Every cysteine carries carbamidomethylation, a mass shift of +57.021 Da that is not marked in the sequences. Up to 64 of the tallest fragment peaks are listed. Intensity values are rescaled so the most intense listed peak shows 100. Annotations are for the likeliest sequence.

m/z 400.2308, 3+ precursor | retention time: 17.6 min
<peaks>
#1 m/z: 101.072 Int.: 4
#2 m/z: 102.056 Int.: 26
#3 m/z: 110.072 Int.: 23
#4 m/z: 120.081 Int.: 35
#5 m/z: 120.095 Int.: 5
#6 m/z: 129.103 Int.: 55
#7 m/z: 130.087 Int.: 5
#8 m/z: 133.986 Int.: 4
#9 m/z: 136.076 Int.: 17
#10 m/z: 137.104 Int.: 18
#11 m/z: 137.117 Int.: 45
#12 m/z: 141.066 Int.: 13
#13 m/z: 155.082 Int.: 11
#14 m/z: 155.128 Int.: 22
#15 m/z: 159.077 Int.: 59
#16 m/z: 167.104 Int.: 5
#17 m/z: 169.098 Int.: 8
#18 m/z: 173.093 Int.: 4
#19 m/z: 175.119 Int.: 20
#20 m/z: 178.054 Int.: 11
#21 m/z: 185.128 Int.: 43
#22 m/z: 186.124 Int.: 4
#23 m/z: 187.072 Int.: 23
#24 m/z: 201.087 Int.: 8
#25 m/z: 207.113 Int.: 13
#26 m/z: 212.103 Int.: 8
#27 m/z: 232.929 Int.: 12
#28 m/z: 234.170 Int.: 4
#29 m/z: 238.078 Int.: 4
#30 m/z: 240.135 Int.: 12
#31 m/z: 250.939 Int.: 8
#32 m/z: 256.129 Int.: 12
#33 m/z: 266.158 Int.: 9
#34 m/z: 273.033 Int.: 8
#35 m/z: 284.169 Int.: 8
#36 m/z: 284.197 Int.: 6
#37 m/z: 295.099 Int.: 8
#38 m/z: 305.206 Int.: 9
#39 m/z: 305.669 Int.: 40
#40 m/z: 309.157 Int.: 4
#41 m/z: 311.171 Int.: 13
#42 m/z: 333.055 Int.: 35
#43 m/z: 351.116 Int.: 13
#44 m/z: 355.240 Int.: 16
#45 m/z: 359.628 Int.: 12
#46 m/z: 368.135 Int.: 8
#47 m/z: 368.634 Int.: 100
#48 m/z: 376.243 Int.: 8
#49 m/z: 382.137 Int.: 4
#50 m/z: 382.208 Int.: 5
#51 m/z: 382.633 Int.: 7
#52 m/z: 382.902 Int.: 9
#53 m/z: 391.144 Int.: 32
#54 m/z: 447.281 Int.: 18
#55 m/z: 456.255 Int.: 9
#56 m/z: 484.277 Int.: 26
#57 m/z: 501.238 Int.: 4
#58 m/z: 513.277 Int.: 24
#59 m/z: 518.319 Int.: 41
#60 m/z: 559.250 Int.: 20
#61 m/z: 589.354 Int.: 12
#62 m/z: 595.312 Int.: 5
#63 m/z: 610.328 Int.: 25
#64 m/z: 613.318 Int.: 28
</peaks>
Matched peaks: Imm-E (102.056); y1-H2O (137.117); y1 (155.128); b2 (234.170); int PAA (240.135); int PGT (256.129); y2-H2O (266.158); y2 (284.169); b3 (305.206); y6++ (305.669); int PAAA (311.171); b4 (376.243); int PAAAA (382.208); b5 (447.281); y4 (456.255); y5 (513.277); b6 (518.319); b7 (589.354); y6 (610.328)
Candidate peptides:
#1 K(+8.01)PAAAAAPGTAEK(+8.01) (almost certain, 99%)
Modified residues: a heavy SILAC label on K1 and a heavy SILAC label on K13
Precursor error: +1.4 ppm
Bond coverage: 10 of 12
Protein: Serpin H1 (SERPINH1, P50454)
Measured neutral mass: 1197.671 Da

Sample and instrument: Conditions of this sample: organism: Homo sapiens; hepatitis C virus; strain: Huh7.5; material: cell lysate streptavidin pull-down; extract: biotinylated proteins, streptavidin enrichment, in-gel trypsin digest. Digestion enzyme: trypsin. Note that the data were acquired on Q Exactive with HCD fragmentation.